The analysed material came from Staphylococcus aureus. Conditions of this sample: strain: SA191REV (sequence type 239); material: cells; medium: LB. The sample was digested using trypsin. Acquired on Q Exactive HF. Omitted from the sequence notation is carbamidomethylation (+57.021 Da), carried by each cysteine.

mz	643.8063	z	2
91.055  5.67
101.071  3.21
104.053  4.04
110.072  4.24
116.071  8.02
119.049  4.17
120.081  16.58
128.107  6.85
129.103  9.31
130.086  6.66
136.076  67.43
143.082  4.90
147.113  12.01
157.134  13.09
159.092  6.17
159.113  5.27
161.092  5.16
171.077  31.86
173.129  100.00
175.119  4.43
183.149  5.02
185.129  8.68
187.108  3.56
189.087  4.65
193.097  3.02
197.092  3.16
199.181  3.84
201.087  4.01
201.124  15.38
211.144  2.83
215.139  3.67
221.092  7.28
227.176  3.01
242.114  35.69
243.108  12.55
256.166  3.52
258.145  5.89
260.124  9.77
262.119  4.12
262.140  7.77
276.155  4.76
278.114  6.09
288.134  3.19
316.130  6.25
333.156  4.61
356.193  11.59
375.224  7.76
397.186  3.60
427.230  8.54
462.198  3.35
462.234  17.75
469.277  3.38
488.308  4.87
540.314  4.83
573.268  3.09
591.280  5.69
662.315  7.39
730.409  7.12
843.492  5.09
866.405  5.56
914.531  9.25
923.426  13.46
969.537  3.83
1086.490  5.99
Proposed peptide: SIYGGFAEWEK (confidence 99%)
Chemical formula: C61H83N13O18
Calculated monoisotopic mass: 1285.5979 Da
Intensity explained: 55%
Cleavages seen: 8 of 10
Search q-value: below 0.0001
Measured neutral mass: 1285.598 Da
Peaks accounted for:
120.081 → imm. F
129.103 → y1-H2O
130.086 → y1-NH3
136.076 → imm. Y
147.113 → y1
159.092 → imm. W
173.129 → a2
193.097 → int(YG-CO)
201.087 → int(AE)
201.124 → b2
221.092 → int(YG)
258.145 → y2-H2O
262.119 → int(GGF)
276.155 → y2
278.114 → int(YGG)
288.134 → int(EW-CO)
316.130 → int(EW)
333.156 → int(GGFA)
462.234 → y3
573.268 → y4-H2O
591.280 → y4
662.315 → y5
866.405 → y7
923.426 → y8
1086.490 → y9